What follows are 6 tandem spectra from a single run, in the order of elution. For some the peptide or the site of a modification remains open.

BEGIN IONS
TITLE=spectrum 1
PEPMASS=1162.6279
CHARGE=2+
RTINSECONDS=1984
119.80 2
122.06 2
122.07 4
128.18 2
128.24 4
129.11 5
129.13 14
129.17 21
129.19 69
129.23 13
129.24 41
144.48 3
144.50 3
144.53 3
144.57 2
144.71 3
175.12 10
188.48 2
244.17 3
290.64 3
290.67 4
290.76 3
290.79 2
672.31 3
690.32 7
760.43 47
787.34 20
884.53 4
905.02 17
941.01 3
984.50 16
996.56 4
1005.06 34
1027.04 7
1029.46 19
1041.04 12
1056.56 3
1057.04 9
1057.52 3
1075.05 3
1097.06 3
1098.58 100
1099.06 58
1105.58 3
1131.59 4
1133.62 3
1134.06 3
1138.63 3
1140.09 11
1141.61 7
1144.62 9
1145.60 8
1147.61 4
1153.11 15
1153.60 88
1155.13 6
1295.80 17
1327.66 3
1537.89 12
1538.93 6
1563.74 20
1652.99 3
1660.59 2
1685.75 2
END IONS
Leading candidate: WEAERDLEGQLLGGSGLRIPK (very likely)
Calculated monoisotopic mass: 2323.2284 Da
Cleavages seen: 8 of 20
Species: Methanococcus maripaludis
Peak labels: precursor-H2O++ (1153.60); y19++ (1005.06); b6 (787.34); b8 (1029.46); y13 (1295.80); y17++ (905.02); b18++ (984.50); y15 (1537.89); b19++ (1041.04); imm(R) (129.11); y9 (884.53); y19-NH3++ (996.56); b5 (672.31); y2 (244.17)

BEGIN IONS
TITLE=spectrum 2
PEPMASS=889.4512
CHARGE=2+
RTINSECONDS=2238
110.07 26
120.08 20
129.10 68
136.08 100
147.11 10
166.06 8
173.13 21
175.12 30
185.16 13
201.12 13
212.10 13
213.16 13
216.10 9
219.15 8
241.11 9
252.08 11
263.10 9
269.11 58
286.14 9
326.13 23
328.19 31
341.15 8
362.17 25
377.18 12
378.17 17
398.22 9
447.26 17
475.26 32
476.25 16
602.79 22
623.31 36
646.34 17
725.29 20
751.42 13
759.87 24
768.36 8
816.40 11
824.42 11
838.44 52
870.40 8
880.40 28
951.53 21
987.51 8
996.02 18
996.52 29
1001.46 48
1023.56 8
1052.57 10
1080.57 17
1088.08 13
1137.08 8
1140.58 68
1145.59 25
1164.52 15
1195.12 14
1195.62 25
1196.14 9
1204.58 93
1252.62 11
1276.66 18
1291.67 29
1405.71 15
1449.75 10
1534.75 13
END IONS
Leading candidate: LVDFVPNLPM[Oxidation]NEAFR (very likely)
Calculated monoisotopic mass: 1776.8869 Da
Cleavages seen: 6 of 14
Species: Methanococcus maripaludis
Peak labels: y10 (1204.58); y10-CH4SO (1140.58); b4 (475.26); b3 (328.19); y1 (175.12); y7 (880.40); y10++ (602.79); imm(F) (120.08); a4 (447.26); a2 (185.16); b2 (213.16); y7-CH4SO (816.40)

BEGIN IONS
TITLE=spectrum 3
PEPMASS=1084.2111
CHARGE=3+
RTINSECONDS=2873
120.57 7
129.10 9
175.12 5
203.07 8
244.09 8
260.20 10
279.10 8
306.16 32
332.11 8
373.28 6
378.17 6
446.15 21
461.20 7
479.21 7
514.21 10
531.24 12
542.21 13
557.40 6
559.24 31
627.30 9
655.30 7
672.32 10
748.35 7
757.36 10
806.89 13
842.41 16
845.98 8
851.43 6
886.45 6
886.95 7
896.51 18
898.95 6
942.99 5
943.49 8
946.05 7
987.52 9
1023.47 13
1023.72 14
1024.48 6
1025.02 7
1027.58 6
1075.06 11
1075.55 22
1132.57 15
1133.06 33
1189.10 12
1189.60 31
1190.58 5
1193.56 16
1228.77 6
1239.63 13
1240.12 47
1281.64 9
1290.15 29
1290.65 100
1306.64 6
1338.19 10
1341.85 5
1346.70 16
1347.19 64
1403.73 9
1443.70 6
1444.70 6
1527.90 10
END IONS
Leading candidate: SDENLLTTLDTYLASGIHIGTQQKTEDMR (near certain)
Calculated monoisotopic mass: 3249.5823 Da
Cleavages seen: 16 of 28
Species: Methanococcus maripaludis
Peak labels: y2 (306.16); b5 (559.24); y21++ 13C (1189.60); y23++ (1290.15); b4 (446.15); y15-NH3++ (842.41); y24++ (1346.70); y10 (1193.56); y20++ (1132.57); b5-NH3 (542.21); y22++ (1239.63); a5 (531.24); y21++ (1189.10); y19++ (1075.06); y24-NH3++ (1338.19); b6 (672.32); y23-NH3++ (1281.64); y17++ 13C (943.49); b2 (203.07); b3 (332.11); y16++ 13C (886.95); b6-NH3 (655.30); y11 (1306.64); y12 13C (1444.70); y12 (1443.70); y16++ (886.45); y1 (175.12); y17++ (942.99)
Another precursor seems to contribute: DYVTYGEIDKDTLVALILK, 2+, precursor 1085.10. Ions: y2 (260.20); b2 (279.10); y3 (373.28); b3 (378.17); b4 (479.21); y5 (557.40); y12 (1341.85); y14 (1527.90)

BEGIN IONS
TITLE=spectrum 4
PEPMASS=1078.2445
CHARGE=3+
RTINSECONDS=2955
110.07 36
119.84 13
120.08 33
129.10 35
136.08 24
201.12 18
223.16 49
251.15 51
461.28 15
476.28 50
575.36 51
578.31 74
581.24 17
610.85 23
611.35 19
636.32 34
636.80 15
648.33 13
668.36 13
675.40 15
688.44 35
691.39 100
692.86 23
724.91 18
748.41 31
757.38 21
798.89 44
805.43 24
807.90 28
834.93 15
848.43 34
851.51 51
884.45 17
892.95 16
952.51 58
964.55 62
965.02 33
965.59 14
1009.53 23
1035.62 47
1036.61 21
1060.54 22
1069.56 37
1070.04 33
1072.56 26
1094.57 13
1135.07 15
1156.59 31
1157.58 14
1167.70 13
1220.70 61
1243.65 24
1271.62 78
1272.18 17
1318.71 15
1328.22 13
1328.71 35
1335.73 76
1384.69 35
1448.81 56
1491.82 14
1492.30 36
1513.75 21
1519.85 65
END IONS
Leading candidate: HINNVLGGFGFDIETVALDGQALYIVSNKK (near certain)
Calculated monoisotopic mass: 3231.6928 Da
Cleavages seen: 22 of 29
Species: Methanococcus maripaludis
Peak labels: b6 (691.39); b12 (1271.62); y12 (1335.73); b5 (578.31); y14 (1519.85); y11 (1220.70); b9 (952.51); y13 (1448.81); y5 (575.36); b2 (251.15); y7 (851.51); y4 (476.28); a2 (223.16); y9 (1035.62); b15-H2O++ (798.89); imm(H) (110.07); y6 (688.44); y1-H2O (129.10); y25++ 13C (1328.71); b13 (1384.69); b16-H2O++ (848.43); b12++ (636.32); imm(F) (120.08); b7 (748.41); b11 (1156.59); b15++ (807.90); precursor-NH3+++ (1072.56); b8 (805.43); imm(Y) (136.08); b10 (1009.53); b13++ (692.86); y11++ (610.85); b14++ (757.38); b14 (1513.75); int. TV (201.12); y13++ (724.91); b17-NH3++ (884.45); b17++ (892.95); b22++ (1135.07); int. ALYI (461.28); y12-NH3 (1318.71); y25++ (1328.22)

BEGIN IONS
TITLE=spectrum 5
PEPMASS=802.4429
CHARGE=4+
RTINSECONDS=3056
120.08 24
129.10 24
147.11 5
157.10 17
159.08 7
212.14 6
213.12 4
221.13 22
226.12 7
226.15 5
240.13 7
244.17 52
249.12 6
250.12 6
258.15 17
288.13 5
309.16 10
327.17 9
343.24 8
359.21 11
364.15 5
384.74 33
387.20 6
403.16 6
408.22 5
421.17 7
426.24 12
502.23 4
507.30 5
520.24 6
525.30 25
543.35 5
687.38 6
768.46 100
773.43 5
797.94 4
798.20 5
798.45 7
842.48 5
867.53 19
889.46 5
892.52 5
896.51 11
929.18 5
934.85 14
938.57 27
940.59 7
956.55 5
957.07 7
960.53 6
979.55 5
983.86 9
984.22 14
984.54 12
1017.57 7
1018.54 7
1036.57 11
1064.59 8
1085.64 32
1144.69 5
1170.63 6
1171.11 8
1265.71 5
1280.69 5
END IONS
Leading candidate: VGTFDGTFEDILKITKENIFAVPQTVVPK (near certain)
Calculated monoisotopic mass: 3205.7275 Da
Cleavages seen: 14 of 28
Species: Methanococcus maripaludis
Peak labels: y7 (768.46); y2 (244.17); y7++ (384.74); y10 (1085.64); y9 (938.57); int. PQTVV (525.30); imm(F) (120.08); a2 (129.10); int. TF-CO (221.13); y8 (867.53); b2 (157.10); b3 (258.15); y25+++ (934.85); int. VPQT (426.24); y28+++ (1036.57); y24+++ (896.51); int. PQT-H2O (309.16); int. PQT (327.17); y3 (343.24); int. GTFD (421.17); int. PQ (226.12); b3-H2O (240.13); int. GT (159.08); b5 (520.24); int. TF (249.12); b4-H2O (387.20); y2-H2O (226.15); y5 (543.35); int. TFD (364.15); y1 (147.11); y16++ (892.52); b5-H2O (502.23); precursor-H2O++++ (797.94)

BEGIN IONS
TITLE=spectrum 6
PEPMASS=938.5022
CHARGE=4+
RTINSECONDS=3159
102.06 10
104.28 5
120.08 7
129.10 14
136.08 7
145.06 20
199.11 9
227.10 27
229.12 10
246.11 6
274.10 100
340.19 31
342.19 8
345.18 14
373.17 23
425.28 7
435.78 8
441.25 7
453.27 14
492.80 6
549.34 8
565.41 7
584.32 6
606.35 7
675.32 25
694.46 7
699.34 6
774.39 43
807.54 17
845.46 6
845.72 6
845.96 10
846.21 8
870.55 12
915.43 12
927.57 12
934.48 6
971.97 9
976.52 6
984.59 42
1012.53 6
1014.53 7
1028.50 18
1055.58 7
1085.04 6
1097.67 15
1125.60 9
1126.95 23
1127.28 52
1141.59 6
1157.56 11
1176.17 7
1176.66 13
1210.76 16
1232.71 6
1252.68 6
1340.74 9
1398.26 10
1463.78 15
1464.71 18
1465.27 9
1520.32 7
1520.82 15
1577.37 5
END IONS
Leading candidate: SGEVPEIIMDSEIELDEADKNLILIGGPVANKLTK (toss-up); else SGEVPEILMDSEIELDEADKNLILIGGPVANKLTK (toss-up)
Peak labels, taking the likeliest candidate: b3 (274.10); y31+++ 13C (1127.28); y10 (984.59); int. PEI (340.19); b4 (373.17); y31+++ (1126.95); b2 (145.06); y12 (1210.76); y11 (1097.67); y28++ 13C (1520.82); y27++ (1463.78); y1-H2O (129.10); int. PEII (453.27); a4 (345.18); y22++ 13C (1176.66); y8 (870.55); y9 (927.57); imm(E) (102.06); y26++ (1398.26); y25++ (1340.74); y8++ (435.78); y11++ (549.34); y28++ (1520.32); y22++ (1176.17); int. PEIIM (584.32); y10++ (492.80); y23++ (1232.71); a3 (246.11); int. PEIIMD (699.34)

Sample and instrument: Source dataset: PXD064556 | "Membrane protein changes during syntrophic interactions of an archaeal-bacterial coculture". The study covers Nitratidesulfovibrio vulgaris str. Hildenborough and Methanococcus maripaludis S2. Sample conditions: treatment: monoculture; material: whole cells; medium: CCMA medium, anaerobic, 37 °C; time: stationary phase. Proteolysis: trypsin. For these measurements the instrument was Orbitrap Exploris 480 and fragmentation was done by HCD.